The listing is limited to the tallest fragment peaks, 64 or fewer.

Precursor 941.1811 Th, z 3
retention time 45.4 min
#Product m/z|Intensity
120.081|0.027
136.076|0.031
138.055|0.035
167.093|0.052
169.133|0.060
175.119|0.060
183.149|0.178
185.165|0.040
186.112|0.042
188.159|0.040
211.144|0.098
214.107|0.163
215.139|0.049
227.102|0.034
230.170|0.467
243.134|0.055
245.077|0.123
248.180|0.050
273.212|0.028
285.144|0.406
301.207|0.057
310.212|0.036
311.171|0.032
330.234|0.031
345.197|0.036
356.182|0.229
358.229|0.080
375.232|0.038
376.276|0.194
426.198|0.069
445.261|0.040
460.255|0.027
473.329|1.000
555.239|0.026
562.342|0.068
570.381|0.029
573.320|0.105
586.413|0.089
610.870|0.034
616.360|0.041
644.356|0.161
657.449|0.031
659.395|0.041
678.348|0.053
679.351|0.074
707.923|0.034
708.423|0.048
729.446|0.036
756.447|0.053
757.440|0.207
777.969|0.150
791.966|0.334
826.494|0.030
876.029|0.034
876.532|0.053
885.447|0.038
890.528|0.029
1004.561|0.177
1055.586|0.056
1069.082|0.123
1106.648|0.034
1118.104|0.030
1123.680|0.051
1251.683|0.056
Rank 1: [+229.1629]-QSQALPLRPPPPAPVNDEPIVIED - 99%
Modifications: a TMT 6/10/11-plex tag on the N-terminus
Molecular formula: C124[13C]4H206N31[15N]O39
Bond coverage: 13 of 23
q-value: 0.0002
Precursor neutral mass: 2820.521 Da
Stretches of unproven order: P6-R8, P14-D17, P19-D24
Peak identities: 358.23 b1, 445.26 b2, 573.32 b3, 644.36 b4, 757.44 b5, 1123.68 b8, 562.34 b8 2+, 610.87 b9 2+, 659.40 b10 2+, 707.92 b11 2+, 756.45 b12 2+, 791.97 b13 2+, 1004.56 b17 2+, 1069.08 b18 2+, 245.08 y2-H2O, 1106.65 b8-NH3, 330.23 a1, 616.36 a4, 729.45 a5, 310.21 internal PIV, 311.17 internal PVN, 426.20 internal PVND, 460.26 internal PPPPA, 555.24 internal PVNDE, 230.17 intact tag, 708.42 b11 2+ iso1

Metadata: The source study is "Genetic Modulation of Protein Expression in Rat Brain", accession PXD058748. The sample derives from Rattus norvegicus. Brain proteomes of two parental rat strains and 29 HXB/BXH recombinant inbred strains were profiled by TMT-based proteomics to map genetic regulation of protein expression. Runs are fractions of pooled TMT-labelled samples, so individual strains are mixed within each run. Recorded for this sample: material: whole brain. The digest was prepared with trypsin. Fragment spectra were generated by HCD and measured on Orbitrap Fusion.